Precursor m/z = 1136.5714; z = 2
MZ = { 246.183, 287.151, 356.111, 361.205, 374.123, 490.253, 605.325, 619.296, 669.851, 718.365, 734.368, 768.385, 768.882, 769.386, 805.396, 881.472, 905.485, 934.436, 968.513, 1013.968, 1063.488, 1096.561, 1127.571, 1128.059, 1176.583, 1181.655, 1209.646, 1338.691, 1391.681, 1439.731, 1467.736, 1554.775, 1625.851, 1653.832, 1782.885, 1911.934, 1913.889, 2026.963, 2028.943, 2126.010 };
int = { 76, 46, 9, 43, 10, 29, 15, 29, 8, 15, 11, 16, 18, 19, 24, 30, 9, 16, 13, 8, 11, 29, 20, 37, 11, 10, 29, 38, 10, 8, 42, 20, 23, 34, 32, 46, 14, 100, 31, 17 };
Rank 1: (+57.02)-FRPFYLSQLEESVEEDVK (35%)
Precursor neutral mass: 2271.128 Da
Ion assignments:
b16	2026.963
y2	246.183
b15	1911.934
b2	361.205
b11	1467.736
b10	1338.691
precursor-NH3(2+)	1128.059
b13	1653.832
b14	1782.885
b6	881.472
b8	1096.561
b9	1209.646
y4	490.253
y5	619.296
y7	805.396
a13	1625.851
b12	1554.775
precursor-H2O(2+)	1127.571
b12-NH3(2+)	769.386
b12-H2O(2+)	768.882
b17	2126.010
b5	768.385
y8	934.436
b4	605.325
y6	718.365
b7	968.513
y9	1063.488
y10	1176.583
b11(2+)	734.368
y12	1391.681
int EED	374.123
a9	1181.655
int EED-H2O	356.111
b16(2+)	1013.968
b10(2+)	669.851
a11	1439.731

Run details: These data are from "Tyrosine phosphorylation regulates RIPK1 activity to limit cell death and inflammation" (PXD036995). The sample was sourced from Homo sapiens. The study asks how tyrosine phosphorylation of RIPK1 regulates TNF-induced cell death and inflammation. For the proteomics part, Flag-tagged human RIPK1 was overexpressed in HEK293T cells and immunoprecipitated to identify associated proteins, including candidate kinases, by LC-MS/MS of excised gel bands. Sample details: strain: HEK293T; material: cells; genotype: overexpression of Flag-tagged human RIPK1; treatment: anti-Flag pull-down of Flag-RIPK1; extract: anti-Flag immunoprecipitate, in-gel tryptic digest. The digest was prepared with trypsin. Run on Orbitrap Fusion, fragmented with HCD.